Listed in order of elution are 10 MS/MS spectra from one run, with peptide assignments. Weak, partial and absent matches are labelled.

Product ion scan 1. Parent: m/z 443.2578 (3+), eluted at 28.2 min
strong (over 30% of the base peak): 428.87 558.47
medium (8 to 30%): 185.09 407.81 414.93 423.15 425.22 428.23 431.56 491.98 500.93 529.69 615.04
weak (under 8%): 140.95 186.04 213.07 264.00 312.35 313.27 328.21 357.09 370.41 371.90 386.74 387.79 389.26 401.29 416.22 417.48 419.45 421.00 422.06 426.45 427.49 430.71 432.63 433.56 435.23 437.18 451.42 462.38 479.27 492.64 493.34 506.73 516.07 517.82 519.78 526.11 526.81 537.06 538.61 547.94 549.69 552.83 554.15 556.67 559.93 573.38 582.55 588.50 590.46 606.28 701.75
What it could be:
1) VLDPEGK[Carbamyl]GTIKK 35%
2) VLDPEGKGTIK[Carbamyl]K 30%
3) VLDPEGKGTIKK[Carbamyl] 20%
4) anything else 15%
Identified fragments (best match):
| m/z | ion |
|---|---|
| 185.09 | a2 |
| 213.07 | b2 |
| 328.21 | b3 |
| 387.79 | y7^2 |
| 425.22 | b4 |
| 491.98 | y9-H2O^2 |
| 500.93 | y9^2 |
| 554.15 | b5 |
| 558.47 | y10^2 |
| 615.04 | y11^2 |

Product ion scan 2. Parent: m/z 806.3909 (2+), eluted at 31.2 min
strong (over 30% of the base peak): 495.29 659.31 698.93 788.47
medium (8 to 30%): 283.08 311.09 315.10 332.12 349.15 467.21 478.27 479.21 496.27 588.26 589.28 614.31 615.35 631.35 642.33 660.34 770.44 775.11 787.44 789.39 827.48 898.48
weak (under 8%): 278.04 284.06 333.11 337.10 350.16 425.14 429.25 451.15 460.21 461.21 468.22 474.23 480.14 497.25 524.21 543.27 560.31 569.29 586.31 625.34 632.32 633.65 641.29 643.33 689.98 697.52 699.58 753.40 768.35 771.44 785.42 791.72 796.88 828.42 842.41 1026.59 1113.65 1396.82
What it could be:
1) [Carbamidomethyl]-GTPGESGAAGPSGPIGSR 40%
2) anything else 60%
Identified fragments:
| m/z | ion |
|---|---|
| 625.34 | b7-H2O |
| 698.93 | y16^2 |
| 753.40 | y8-NH3 |
| 770.44 | y8 |
| 771.44 | y8 iso1 |
| 785.42 | b9 |
| 827.48 | y9 |
| 828.42 | y9 iso1 |
| 842.41 | b10 |
| 898.48 | y10 |
| 1113.65 | y13 |
| 1396.82 | y16 |

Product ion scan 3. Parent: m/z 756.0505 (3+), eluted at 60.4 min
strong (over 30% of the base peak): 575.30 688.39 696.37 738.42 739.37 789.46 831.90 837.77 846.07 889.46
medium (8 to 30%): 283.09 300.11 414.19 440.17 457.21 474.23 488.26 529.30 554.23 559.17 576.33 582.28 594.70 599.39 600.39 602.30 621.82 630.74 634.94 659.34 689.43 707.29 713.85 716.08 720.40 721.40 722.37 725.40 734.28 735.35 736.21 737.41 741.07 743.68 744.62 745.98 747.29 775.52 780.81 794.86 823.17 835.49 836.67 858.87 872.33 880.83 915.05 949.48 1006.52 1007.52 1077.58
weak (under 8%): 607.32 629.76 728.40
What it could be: unknown

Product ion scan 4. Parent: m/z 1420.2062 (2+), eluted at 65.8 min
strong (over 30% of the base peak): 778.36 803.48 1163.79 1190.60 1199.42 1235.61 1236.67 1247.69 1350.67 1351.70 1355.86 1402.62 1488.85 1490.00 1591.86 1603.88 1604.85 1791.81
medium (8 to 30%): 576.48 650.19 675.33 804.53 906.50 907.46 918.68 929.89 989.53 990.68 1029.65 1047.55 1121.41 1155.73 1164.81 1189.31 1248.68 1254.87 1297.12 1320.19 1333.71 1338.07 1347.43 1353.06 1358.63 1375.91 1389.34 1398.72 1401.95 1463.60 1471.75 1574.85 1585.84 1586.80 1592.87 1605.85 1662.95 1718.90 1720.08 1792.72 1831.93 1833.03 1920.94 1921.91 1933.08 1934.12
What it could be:
1) ALQEAHQQTLDDLQAEEDKVNTLTK with an M+1 precursor 80%
2) ALQEAHQQ[Deamidated]TLDDLQAEEDKVNTLTK 5%
Identified fragments (best match):
| m/z | ion |
|---|---|
| 576.48 | y5 |
| 675.33 | y6 |
| 778.36 | b7 |
| 803.48 | y7 |
| 804.53 | y7 iso1 |
| 906.50 | b8 |
| 907.46 | b8 iso1 |
| 918.68 | y8 |
| 989.53 | b9-H2O |
| 1029.65 | y9-H2O |
| 1047.55 | y9 |
| 1163.79 | y20^2 |
| 1189.31 | b21^2 |
| 1199.42 | y21^2 |
| 1235.61 | b11 |
| 1236.67 | b11 iso1 |
| 1247.69 | y11 |
| 1248.68 | y11 iso1 |
| 1333.71 | b12-NH3 |
| 1350.67 | b12 |
| 1351.70 | b12 iso1 |
| 1463.60 | b13 |
| 1488.85 | y13 |
| 1490.00 | y13 iso1 |
| 1574.85 | b14-NH3 |
| 1585.84 | y14-H2O |
| 1591.86 | b14 |
| 1592.87 | b14 iso1 |
| 1603.88 | y14 |
| 1604.85 | y14 iso1 |
| 1662.95 | b15 |
| 1718.90 | y15 |
| 1791.81 | b16 |
| 1792.72 | b16 iso1 |
| 1831.93 | y16 |
| 1833.03 | y16 iso1 |
| 1920.94 | b17 |
| 1921.91 | b17 iso1 |
| 1933.08 | y17 |
| 1934.12 | y17 iso1 |

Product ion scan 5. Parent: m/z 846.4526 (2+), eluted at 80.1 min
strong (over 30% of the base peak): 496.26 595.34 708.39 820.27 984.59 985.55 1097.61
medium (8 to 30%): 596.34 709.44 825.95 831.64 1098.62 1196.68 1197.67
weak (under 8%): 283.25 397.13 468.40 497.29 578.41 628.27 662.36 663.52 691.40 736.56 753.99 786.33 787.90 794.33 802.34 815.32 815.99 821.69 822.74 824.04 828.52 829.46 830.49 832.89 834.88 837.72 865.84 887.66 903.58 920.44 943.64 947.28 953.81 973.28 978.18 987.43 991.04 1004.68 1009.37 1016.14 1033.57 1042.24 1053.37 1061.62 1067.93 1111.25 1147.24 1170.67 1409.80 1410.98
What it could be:
1) [Carbamidomethyl]-PQNVVLPGPAPWGFR 75%
2) anything else 25%
Identified fragments:
| m/z | ion |
|---|---|
| 283.25 | b2 |
| 397.13 | b3 |
| 496.26 | b4 |
| 497.29 | b4 iso1 |
| 578.41 | b5-NH3 |
| 595.34 | b5 |
| 596.34 | b5 iso1 |
| 662.36 | y5 |
| 663.52 | y5 iso1 |
| 691.40 | b6-NH3 |
| 708.39 | b6 |
| 709.44 | b6 iso1 |
| 830.49 | y7 |
| 984.59 | y9 |
| 985.55 | y9 iso1 |
| 1097.61 | y10 |
| 1098.62 | y10 iso1 |
| 1196.68 | y11 |
| 1197.67 | y11 iso1 |
| 1409.80 | y13 |
| 1410.98 | y13 iso1 |

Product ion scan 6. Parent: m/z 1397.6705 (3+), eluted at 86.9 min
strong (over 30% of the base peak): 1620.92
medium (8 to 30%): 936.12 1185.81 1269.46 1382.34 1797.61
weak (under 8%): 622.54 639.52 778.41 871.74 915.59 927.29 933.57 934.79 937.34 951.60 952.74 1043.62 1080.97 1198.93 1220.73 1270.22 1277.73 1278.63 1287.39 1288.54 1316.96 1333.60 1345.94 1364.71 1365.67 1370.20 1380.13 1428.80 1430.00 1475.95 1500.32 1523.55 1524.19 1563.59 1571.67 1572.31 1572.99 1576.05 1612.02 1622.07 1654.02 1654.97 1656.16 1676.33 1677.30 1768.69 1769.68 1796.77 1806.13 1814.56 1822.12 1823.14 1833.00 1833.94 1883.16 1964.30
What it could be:
1) GVSSPVAGPAQPPPWPQPAPWSQ[Deamidated]PAFYDSSEQIASRDER 50%
2) GVSSPVAGPAQPPPWPQPAPWSQPAFYDSSEQ[Deamidated]IASRDER 20%
3) GVSSPVAGPAQPPPWPQ[Deamidated]PAPWSQPAFYDSSEQIASRDER 5%
4) anything else 25%
Identified fragments (best match):
| m/z | ion |
|---|---|
| 639.52 | y11^2 |
| 936.12 | y16^2 |
| 951.60 | b11 |
| 952.74 | b11 iso1 |
| 1080.97 | y28^3 |
| 1185.81 | y20^2 |
| 1198.93 | y32^3 |
| 1269.46 | y22^2 |
| 1345.94 | y37^3 |
| 1382.34 | y24^2 |
| 1428.80 | b15 |
| 1524.19 | y26^2 |
| 1572.31 | y27^2 |
| 1620.92 | y28^2 |
| 1654.02 | b17 |
| 1654.97 | b17 iso1 |
| 1768.69 | y31^2 |
| 1797.61 | y32^2 |
| 1833.00 | y33^2 |

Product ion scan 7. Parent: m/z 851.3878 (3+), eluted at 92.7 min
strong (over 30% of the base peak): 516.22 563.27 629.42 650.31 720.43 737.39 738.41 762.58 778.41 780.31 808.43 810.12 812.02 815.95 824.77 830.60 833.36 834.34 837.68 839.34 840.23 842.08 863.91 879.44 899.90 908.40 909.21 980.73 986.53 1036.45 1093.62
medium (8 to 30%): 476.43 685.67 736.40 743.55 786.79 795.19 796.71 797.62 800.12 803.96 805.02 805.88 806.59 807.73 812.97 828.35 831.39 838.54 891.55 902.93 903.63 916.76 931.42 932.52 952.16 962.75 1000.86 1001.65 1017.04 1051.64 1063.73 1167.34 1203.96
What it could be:
1) [Carbamyl]-GHAGSVDAIAVDSSGAKFC[Carbamidomethyl]SGSWDK 25%
2) GHAGSVDAIAVDSSGAK[Carbamyl]FC[Carbamidomethyl]SGSWDK 10%
3) anything else 65%
Identified fragments (best match):
| m/z | ion |
|---|---|
| 629.42 | y18^3 |
| 815.95 | y15^2 |
| 839.34 | y7 |
| 840.23 | y7 iso1 |
| 908.40 | y17^2 |
| 986.53 | y8 |
| 1203.96 | b24^2 |

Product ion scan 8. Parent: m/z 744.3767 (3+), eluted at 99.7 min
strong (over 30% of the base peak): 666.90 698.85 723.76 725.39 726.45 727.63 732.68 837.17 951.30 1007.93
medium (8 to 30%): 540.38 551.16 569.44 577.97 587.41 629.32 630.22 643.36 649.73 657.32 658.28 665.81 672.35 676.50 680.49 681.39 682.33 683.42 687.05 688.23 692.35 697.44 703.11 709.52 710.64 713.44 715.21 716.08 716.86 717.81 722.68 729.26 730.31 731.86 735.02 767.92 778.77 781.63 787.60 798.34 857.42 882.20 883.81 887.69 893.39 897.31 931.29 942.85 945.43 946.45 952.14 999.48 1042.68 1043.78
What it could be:
1) SEIDLVQIKQMFTQMYQK with an M+1 precursor 60%
2) SEIDLVQ[Deamidated]IKQMFTQMYQK 15%
3) SEIDLVQIKQ[Deamidated]MFTQMYQK 10%
4) anything else 15%
Identified fragments (best match):
| m/z | ion |
|---|---|
| 577.97 | b10^2 |
| 643.36 | b11^2 |
| 657.32 | b6 |
| 666.90 | y10^2 |
| 697.44 | y5 |
| 716.86 | b12^2 |
| 723.76 | y11^2 |
| 787.60 | y12^2 |
| 798.34 | y6 |
| 837.17 | y13^2 |
| 945.43 | y7 |
| 946.45 | y7 iso1 |
| 951.30 | y15^2 |
| 1007.93 | y16^2 |
| 1042.68 | b17^2 |

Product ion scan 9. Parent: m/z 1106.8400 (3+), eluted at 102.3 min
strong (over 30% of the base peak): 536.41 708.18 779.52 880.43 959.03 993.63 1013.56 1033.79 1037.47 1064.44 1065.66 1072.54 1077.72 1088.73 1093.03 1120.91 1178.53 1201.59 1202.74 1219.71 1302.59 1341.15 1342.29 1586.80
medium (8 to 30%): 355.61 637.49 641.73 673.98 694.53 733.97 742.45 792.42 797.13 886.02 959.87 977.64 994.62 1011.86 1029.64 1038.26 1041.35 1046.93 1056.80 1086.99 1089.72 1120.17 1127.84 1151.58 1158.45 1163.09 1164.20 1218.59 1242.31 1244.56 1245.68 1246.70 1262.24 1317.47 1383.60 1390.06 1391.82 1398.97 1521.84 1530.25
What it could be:
1) M[Oxidation]ETYC[Carbamidomethyl]N[Ammonia-loss]SGSTDTSSVINAVTHALTAATPYTR 35%
2) anything else 65%
Identified fragments:
| m/z | ion |
|---|---|
| 536.41 | y4 |
| 637.49 | y5 |
| 708.18 | y6 |
| 779.52 | y7 |
| 880.43 | y8 |
| 993.63 | y9 |
| 994.62 | y9 iso1 |
| 1037.47 | y20^2 |
| 1064.44 | y10 |
| 1127.84 | b21^2 |
| 1201.59 | y11 |
| 1302.59 | y12 |
| 1390.06 | y27^2 |
| 1521.84 | y29^2 |
| 1586.80 | y15 |

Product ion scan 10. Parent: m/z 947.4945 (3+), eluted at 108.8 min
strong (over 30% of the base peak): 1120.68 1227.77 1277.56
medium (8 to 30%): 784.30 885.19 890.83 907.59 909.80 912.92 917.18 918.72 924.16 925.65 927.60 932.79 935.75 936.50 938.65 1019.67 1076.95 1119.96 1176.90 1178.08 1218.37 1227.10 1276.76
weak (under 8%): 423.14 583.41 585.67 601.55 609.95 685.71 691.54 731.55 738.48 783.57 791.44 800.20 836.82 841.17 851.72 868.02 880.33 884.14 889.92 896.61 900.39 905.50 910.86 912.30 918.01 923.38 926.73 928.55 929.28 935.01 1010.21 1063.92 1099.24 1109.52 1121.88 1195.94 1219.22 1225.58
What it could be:
1) TWVTLSDEQTILPLVDEALQ[Deamidated]HTTTK 50%
2) TWVTLSDEQ[Deamidated]TILPLVDEALQHTTTK 25%
3) TWVTLSDEQTILPLVDEALQHTTTK with an M+1 precursor 10%
4) anything else 15%
Identified fragments (best match):
| m/z | ion |
|---|---|
| 583.41 | b5-H2O |
| 784.30 | y14^2 |
| 890.83 | y16^2 |
| 900.39 | y8 |
| 1019.67 | y18^2 |
| 1076.95 | y19^2 |
| 1120.68 | y20^2 |
| 1225.58 | y11-H2O |
| 1227.77 | y22^2 |
| 1277.56 | y23^2 |

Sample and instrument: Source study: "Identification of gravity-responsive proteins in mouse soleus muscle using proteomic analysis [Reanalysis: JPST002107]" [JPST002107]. The sample was sourced from Mus musculus. For digestion, trypsin was used. Mass spectrometer LTQ Orbitrap Elite, fragmentation CID. Fragment m/z values are accurate only to about 0.5.